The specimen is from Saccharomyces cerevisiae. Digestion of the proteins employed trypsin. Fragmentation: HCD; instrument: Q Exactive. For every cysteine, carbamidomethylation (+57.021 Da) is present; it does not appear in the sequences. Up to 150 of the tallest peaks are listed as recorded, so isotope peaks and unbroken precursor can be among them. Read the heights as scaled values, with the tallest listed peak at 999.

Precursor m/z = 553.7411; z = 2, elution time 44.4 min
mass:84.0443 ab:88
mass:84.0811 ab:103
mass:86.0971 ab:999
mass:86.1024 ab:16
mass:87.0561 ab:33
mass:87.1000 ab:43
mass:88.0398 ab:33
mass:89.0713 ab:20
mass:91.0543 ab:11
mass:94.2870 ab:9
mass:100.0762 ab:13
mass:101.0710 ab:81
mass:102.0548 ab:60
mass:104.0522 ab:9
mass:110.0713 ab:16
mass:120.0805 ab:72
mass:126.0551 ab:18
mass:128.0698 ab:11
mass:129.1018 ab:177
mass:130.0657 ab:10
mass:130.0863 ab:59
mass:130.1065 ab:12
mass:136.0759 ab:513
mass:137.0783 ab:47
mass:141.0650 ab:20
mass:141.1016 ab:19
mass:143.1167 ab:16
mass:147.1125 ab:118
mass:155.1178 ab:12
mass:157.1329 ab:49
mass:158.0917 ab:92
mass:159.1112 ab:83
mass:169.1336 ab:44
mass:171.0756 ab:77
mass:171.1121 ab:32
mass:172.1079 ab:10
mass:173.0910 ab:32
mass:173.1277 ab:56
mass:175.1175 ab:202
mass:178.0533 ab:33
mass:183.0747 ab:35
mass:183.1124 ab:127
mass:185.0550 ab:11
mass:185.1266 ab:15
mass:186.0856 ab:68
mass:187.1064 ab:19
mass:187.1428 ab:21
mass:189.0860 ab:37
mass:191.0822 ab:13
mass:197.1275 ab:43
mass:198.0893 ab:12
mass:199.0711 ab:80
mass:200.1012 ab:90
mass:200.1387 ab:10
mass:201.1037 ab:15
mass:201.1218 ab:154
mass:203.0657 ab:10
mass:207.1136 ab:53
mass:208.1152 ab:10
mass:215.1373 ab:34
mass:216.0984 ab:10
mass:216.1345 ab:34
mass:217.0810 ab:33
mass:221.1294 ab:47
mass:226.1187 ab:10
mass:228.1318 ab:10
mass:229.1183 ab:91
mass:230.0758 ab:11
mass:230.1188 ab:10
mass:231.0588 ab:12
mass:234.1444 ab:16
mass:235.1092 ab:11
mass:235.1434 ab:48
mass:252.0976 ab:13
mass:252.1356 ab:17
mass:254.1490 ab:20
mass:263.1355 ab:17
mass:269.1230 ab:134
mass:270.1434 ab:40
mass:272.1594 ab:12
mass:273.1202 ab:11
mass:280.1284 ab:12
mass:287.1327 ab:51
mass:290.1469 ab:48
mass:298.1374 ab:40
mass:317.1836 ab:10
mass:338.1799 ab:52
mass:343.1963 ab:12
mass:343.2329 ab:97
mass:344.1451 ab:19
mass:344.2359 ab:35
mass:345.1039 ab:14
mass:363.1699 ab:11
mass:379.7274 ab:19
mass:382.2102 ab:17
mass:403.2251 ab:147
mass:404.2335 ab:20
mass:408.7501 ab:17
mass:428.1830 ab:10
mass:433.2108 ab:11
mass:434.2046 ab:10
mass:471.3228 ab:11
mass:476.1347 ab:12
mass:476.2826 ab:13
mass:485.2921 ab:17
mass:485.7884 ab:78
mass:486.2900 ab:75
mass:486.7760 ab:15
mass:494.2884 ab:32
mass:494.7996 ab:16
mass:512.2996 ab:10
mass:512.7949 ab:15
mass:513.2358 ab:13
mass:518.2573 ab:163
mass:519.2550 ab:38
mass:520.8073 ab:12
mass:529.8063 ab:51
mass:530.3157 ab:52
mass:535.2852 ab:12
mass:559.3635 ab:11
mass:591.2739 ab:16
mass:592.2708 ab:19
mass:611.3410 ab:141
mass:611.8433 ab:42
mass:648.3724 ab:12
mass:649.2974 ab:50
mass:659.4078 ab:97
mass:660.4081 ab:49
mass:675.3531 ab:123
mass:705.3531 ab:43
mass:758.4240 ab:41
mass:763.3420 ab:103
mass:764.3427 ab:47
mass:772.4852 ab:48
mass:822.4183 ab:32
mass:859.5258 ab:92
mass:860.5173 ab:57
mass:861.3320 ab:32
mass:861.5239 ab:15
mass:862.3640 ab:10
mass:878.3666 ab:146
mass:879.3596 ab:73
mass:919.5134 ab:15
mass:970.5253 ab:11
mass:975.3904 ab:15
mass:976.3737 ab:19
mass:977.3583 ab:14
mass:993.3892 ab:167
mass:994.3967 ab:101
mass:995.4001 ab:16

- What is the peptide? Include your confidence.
  IDDNMDLDR, probability 0.99

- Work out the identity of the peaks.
  86.10 L/I immonium, 87.06 N immonium, 87.10 L/I immonium isotope, 88.04 D immonium, 104.05 M immonium, 158.09 y1-NH3+, 175.12 y1+, 201.12 a2+, 229.12 b2+, 273.12 y2-NH3+, 290.15 y2+, 344.15 b3+, 345.10 DDN internal, 403.23 y3+, 518.26 y4+, 649.30 y5+, 763.34 y6+, 764.34 y6+ isotope, 861.33 y7-NH3+, 878.37 y7+, 975.39 y8-H2O+, 976.37 y8-NH3+, 993.39 y8+, 994.40 y8+ isotope, 995.40 y8+ 2nd isotope

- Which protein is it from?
  Translation initiation factor eIF2B subunit epsilon (GCD6, P32501), residues 420 to 428.

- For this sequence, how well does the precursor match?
  m/z calculated: 553.7428. Resulting error: -3.0 ppm.